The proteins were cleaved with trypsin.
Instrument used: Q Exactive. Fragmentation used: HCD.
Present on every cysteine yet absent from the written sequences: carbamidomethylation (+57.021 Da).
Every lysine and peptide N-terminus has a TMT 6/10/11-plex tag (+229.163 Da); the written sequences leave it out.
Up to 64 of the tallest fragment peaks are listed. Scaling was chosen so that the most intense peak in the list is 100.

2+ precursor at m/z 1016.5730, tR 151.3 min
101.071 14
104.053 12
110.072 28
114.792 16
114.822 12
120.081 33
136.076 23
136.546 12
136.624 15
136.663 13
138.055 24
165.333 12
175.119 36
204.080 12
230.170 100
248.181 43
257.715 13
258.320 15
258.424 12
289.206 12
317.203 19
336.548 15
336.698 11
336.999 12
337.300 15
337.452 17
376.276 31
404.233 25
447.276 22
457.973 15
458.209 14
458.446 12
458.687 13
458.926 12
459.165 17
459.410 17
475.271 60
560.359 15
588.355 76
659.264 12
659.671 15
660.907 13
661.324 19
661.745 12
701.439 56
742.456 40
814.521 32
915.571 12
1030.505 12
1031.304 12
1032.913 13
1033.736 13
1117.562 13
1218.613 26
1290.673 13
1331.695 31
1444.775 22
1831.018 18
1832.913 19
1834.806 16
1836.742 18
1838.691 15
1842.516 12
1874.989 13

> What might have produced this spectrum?
* SSALLLTMEDLLQAAAR: confident, 99%

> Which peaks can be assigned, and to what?
cleaved tag = 230.170; b4 = 588.355; b3 = 475.271; b5 = 701.439; y7 = 742.456; y1 = 175.119; b6 = 814.521; y12 = 1331.695; y11 = 1218.613; b2 = 404.233; y13 = 1444.775; a3 = 447.276; b1 = 317.203; a4 = 560.359; imm Q = 101.071; b10 = 1290.673; y10 = 1117.562; imm M = 104.053; a1 = 289.206; b7 = 915.571